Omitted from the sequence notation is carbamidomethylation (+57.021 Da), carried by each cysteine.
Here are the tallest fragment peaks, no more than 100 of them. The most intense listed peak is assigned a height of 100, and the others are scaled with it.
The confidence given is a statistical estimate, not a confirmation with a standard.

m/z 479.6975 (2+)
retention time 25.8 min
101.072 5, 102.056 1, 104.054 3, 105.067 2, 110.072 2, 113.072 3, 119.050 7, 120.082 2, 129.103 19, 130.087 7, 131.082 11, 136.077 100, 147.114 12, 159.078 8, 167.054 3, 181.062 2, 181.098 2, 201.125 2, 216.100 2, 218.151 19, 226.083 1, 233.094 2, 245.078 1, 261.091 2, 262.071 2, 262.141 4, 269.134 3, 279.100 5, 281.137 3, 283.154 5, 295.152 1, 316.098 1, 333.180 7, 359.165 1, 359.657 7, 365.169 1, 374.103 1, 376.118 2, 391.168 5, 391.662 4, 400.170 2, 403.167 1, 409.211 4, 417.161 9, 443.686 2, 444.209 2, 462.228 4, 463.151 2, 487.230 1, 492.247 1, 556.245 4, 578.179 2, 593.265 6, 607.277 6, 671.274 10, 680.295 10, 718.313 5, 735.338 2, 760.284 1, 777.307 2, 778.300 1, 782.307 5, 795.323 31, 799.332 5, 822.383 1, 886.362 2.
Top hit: YN(+0.98)SMEDAK (confidence 99%)
Formula: C39H59N9O17S
Precursor mass error: +5.7 ppm
Explained intensity: 60%
Taxon: Homo sapiens
Precursor neutral mass: 957.380 Da
Peak labels: 102.056 immonium E | 104.054 immonium M | 129.103 y(1)-H2O | 130.087 y(1)-NH3 | 136.077 immonium Y | 147.114 y(1) | 201.125 y(2)-NH3 | 218.151 y(2) | 245.078 int(ED) | 261.091 b(2)-H2O | 262.071 b(2)-NH3 | 279.100 b(2) | 333.180 y(3) | 376.118 int(MED) | 444.209 y(4)-H2O | 463.151 int(N(+0.98)SME) | 593.265 y(5) | 680.295 y(6) | 777.307 y(7)-H2O | 778.300 y(7)-NH3 | 795.323 y(7)

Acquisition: Derived from Homo sapiens. Conditions of this sample: method: Q Exactive, LC-MS/MS. The enzyme used for digestion was trypsin. Fragmentation was done with HCD.